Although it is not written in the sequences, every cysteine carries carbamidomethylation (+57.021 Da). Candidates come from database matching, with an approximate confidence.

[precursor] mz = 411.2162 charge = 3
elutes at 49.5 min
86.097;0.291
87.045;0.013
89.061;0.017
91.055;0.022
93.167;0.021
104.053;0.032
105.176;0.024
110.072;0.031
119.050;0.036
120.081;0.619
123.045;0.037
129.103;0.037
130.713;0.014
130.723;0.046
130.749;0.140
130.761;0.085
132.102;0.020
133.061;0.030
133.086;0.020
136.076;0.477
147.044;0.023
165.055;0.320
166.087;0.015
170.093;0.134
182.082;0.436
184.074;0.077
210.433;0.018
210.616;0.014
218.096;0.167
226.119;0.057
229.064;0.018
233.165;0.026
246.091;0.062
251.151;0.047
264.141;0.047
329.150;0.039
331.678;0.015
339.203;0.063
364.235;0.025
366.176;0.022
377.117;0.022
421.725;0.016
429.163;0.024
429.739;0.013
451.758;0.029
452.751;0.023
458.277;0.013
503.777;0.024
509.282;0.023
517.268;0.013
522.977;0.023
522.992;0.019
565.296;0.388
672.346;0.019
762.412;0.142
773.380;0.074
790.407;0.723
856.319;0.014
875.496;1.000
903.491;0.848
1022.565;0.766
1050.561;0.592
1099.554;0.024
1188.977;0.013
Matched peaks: 182.082 is y1, 329.150 is y2, 565.296 is b4, 331.678 is b5^2, 790.407 is b6, 903.491 is b7, 1050.561 is b8, 773.380 is b6-NH3, 517.268 is b8-NH3^2, 762.412 is a6, 875.496 is a7, 1022.565 is a8, 226.119 is int PQ, 339.203 is int PQL, 86.097 is L/I immonium, 110.072 is H immonium, 120.081 is F immonium, 136.076 is Y immonium
Top candidate: RHRDPQLFY (confidence 0.99)
Mods: none; Formula: C56H82N18O14; Calculated mass: 1230.6258 Da; Mass error: +0.8 ppm; Explained intensity: 78%; Bond coverage: 5 of 8; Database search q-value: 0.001; Species: Homo sapiens; Neutral mass: 1230.627 Da; Order taken from the database: R1-D4

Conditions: The sample derives from Homo sapiens. Cell pellets lysed in detergent buffer, MHC-I complexes immunoprecipitated with W6/32 beads, acid-eluted, peptides desalted on C18 stage tips; nanoLC C18 (56 or 106 min gradient) on Q Exactive HF, positive mode, top-20 DDA. These peptides were analyzed without prior protease digestion. Data were collected on Q Exactive HF.